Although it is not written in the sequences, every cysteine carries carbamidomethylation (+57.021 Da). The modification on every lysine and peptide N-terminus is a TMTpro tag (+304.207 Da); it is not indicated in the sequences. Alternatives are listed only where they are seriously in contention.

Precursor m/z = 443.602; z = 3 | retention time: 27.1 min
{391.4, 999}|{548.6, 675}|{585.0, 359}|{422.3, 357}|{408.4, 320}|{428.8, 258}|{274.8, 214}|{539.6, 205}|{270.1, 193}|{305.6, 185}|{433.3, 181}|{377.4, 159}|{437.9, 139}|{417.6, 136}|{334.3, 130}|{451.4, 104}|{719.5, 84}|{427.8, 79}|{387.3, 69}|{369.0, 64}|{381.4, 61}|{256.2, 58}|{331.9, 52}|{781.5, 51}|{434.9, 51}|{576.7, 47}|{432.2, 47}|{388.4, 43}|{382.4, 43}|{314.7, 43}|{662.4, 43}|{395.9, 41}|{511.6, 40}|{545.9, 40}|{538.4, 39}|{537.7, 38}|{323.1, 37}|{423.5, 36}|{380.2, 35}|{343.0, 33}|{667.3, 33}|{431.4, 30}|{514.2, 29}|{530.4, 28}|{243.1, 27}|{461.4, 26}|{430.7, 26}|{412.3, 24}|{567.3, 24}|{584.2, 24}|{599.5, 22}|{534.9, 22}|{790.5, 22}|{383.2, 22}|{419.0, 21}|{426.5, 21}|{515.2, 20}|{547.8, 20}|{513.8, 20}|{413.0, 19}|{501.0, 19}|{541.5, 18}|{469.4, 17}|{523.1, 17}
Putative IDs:
* PHAGNPK	high
PTMs: only the fixed ones | Molecular formula: C47[13C]14H99N13[15N]4O15 | Share of listed intensity explained: 52% | Measured neutral mass: 1327.784 Da | Stretches of unproven order: P1-H2
Annotated peaks:
- y1, 451.4
- y2, 548.6
- y2++, 274.8
- y3, 662.4
- y4, 719.5
- y5, 790.5
- y5++, 395.9
- b2, 539.6
- b2++, 270.1
- b3++, 305.6
- b4++, 334.3
- b5, 781.5
- b5++, 391.4
- y1-H2O, 433.3
- parent-H2O+++, 437.9

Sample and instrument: The sample derives from Mus musculus. Protease for the digest: trypsin. Run on Orbitrap Eclipse, fragmented with CID. Fragment masses are of low resolution, good to about 0.5 m/z.